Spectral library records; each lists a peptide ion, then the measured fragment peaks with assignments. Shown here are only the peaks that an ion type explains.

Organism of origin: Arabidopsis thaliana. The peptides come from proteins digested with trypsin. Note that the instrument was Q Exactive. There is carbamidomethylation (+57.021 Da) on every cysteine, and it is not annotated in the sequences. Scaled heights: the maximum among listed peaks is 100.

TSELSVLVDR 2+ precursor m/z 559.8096
158.093 4 y1-NH3
161.093 25 a2
171.077 32 b2-H2O
175.120 40 y1
183.114 5 int(LS-H2O)
185.166 4 int(VL-CO)
189.088 22 b2
199.073 7 int(SE-H2O)
201.125 2 int(LS)
213.161 2 int(VL)
215.140 7 int(EL-CO)
217.082 8 int(SE)
243.136 4 int(EL)
273.123 4 y2-NH3
290.147 9 y2
300.121 38 b3-H2O
300.193 6 int(LSV)
312.156 5 int(SEL-H2O)
318.131 19 b3
330.169 4 int(SEL)
372.189 4 y3-NH3
389.216 17 y3
502.302 39 y4
601.372 31 y5
670.387 2 y6-H2O
688.403 100 y6
783.476 2 y7-H2O
801.489 53 y7
912.520 6 y8-H2O
930.530 35 y8
1017.558 9 y9
Probability correct: 99%

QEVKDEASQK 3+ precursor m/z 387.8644
129.103 100 y1-H2O
130.087 31 y1-NH3
147.114 61 y1
173.093 3 y3-NH3++
240.100 12 b2-H2O
257.162 10 y2-H2O
258.146 32 y2-NH3
275.173 34 y2
291.649 3 b5-H2O++
339.167 6 b3-H2O
362.206 14 y3
403.210 4 y7++
433.245 6 y4
562.287 4 y5
583.278 10 b5-NH3
677.313 17 y6
805.404 4 y7
Probability correct: 99%